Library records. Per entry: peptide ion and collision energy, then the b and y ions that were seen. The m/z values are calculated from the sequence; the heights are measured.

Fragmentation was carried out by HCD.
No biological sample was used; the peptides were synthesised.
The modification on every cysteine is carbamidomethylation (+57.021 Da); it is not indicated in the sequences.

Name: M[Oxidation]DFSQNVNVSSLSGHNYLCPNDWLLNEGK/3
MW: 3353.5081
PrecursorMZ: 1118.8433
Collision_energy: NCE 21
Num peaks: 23
263.070 541 b2
410.138 791 b3
447.220 375 y4
497.170 166 b4
560.304 208 y5
625.229 208 b5
739.272 125 b6
838.340 583 b7
948.913 166 b17 2+
965.449 208 y16 2+
1005.455 166 b18 2+
1008.965 125 y17 2+
1051.451 458 b9
1085.470 583 b19 2+
1109.023 166 y19 2+
1152.539 999 y20 2+
1185.590 708 y10
1308.629 375 y23 2+
1345.620 458 y11
1365.651 583 y24 2+
1458.705 166 y12
1473.196 541 y26 2+
1604.709 208 b28 2+

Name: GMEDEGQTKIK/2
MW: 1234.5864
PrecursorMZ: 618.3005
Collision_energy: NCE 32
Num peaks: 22
147.113 470 y1
189.069 999 b2
260.197 290 y2
318.112 150 b3
337.713 30 y6 2+
388.292 220 y3
402.235 110 y7 2+
433.139 150 b4
459.748 160 y8 2+
489.340 300 y4
524.269 500 y9 2+
562.181 70 b5
589.790 250 y10 2+
617.398 100 y5
674.420 839 y6
747.261 40 b7
803.462 619 y7
848.309 50 b8
918.489 999 y8
976.404 50 b9
1047.532 999 y9
1089.488 180 b10

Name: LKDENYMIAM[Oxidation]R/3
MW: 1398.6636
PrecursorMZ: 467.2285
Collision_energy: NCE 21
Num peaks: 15
175.119 20 y1
197.099 30 y3 2+
253.641 140 y4 2+
319.162 60 y5 2+
322.154 60 y2
382.185 100 b6 2+
393.191 649 y3
400.693 10 y6 2+
447.705 70 b7 2+
506.276 999 y4
600.299 120 b5
637.316 260 y5
643.797 40 y10 2+
763.362 569 b6
894.403 290 b7

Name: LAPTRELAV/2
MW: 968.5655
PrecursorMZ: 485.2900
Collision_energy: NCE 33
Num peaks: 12
118.086 170 y1
185.128 180 b2
189.123 110 y2
334.690 180 b6 2+
393.229 450 y7 2+
587.351 60 y5
668.373 410 b6
688.399 220 y6
781.457 40 b7
785.452 999 y7
852.494 50 b8
856.489 90 y8

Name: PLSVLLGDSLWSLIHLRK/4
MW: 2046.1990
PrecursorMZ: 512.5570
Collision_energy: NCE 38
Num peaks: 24
147.113 70 y1
185.124 20 y4 3+
211.144 390 b2
277.182 110 y4 2+
298.176 549 b3
303.214 160 y2
333.724 30 y5 2+
390.266 100 y6 2+
397.245 719 b4
416.298 200 y3
433.782 330 y7 2+
510.329 659 b5
526.822 470 y8 2+
553.357 729 y4
583.364 130 y9 2+
626.880 130 y10 2+
666.441 460 y5
684.393 20 y11 2+
712.904 160 y12 2+
779.525 340 y6
795.461 30 b8
866.557 999 y7
1052.636 450 y8
1165.720 30 y9

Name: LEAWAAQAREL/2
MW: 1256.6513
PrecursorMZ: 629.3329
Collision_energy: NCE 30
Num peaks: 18
132.102 80 y1
243.134 829 b2
314.171 450 b3
417.246 80 y3
472.751 40 y8 2+
488.283 180 y4
500.250 100 b4
508.270 20 y9 2+
571.287 80 b5
616.341 250 y5
642.325 30 b6
687.378 739 y6
758.416 999 y7
944.495 430 y8
997.521 40 b9
1015.532 599 y9
1126.564 30 b10
1144.575 120 y10

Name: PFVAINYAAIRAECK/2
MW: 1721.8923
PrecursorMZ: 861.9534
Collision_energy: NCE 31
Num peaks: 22
147.113 40 y1
245.128 999 b2
307.143 170 y2
344.197 719 b3
415.234 869 b4
507.223 30 y4
528.318 100 b5
642.361 50 b6
654.840 40 y11 2+
663.324 180 y5
690.359 40 y12 2+
739.893 120 y13 2+
776.408 130 y6
847.445 210 y7
918.483 450 y8
1060.583 30 b10
1081.546 330 y9
1195.589 809 y10
1308.673 380 y11
1379.710 380 y12
1416.763 40 b13
1478.778 150 y13

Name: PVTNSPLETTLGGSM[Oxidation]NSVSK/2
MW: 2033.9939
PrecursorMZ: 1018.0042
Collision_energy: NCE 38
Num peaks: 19
147.113 210 y1
197.128 999 b2
234.145 509 y2
298.176 729 b3
333.213 170 y3
412.219 370 b4
420.245 230 y4
499.251 519 b5
534.288 240 y5
596.304 50 b6
681.324 120 y6
768.356 60 y7
825.377 180 y8
838.430 150 b8
882.399 559 y9
995.483 190 y10
1096.530 60 y11
1197.578 150 y12
1536.757 50 y15

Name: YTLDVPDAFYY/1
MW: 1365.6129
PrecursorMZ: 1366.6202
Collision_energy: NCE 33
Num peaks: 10
182.081 34 y1
265.118 542 b2
345.145 322 y2
378.202 34 b3
492.213 34 y3
493.229 999 b4
592.298 152 b5
775.330 508 y6
874.398 51 y7
875.415 34 b8

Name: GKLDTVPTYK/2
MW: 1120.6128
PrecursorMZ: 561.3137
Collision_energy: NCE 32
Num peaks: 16
147.113 230 y1
186.124 629 b2
299.208 200 b3
310.176 170 y2
411.224 80 y3
414.235 90 b4
508.277 999 y4
515.282 20 b5
532.803 70 y9 2+
607.345 80 y5
614.351 80 b6
708.393 170 y6
812.451 30 b8
823.420 410 y7
936.504 470 y8
975.515 50 b9